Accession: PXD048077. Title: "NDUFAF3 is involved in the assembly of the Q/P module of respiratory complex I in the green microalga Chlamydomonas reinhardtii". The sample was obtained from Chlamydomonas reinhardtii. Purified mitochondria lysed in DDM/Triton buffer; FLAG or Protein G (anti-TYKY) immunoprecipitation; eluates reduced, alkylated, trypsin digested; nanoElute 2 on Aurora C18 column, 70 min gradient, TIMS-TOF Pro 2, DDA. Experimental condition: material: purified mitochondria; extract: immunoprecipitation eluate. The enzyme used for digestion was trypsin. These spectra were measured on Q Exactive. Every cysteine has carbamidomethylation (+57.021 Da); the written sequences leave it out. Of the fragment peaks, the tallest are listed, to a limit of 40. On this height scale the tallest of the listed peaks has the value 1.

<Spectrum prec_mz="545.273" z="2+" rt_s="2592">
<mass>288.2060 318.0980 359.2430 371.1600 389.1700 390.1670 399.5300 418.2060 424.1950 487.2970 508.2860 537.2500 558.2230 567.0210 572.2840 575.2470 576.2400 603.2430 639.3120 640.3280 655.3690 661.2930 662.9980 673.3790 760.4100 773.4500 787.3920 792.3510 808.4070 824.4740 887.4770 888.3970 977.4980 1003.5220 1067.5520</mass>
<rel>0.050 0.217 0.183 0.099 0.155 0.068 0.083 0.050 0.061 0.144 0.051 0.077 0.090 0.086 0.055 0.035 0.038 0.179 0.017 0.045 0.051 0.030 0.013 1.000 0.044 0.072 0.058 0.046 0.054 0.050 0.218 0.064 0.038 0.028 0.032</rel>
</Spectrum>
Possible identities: {"SDDVWQALR": "99%"}
Mods: none
Chemical formula: C47H72N14O16
Monoisotopic mass: 1088.5251 Da
Bond coverage: 6 of 8
Protein match: Uncharacterized protein (CHLRE_18g749797v5, A0A2K3CNK3)
Residues: 6-14
Taxon: Chlamydomonas reinhardtii
Order not shown by the fragments: S1-D2, L8-R9
Annotation: y2 (288.21) | y3 (359.24) | y4 (487.30) | y5 (673.38) | y7 (887.48) | b3 (318.10) | b5 (603.24) | a5 (575.25)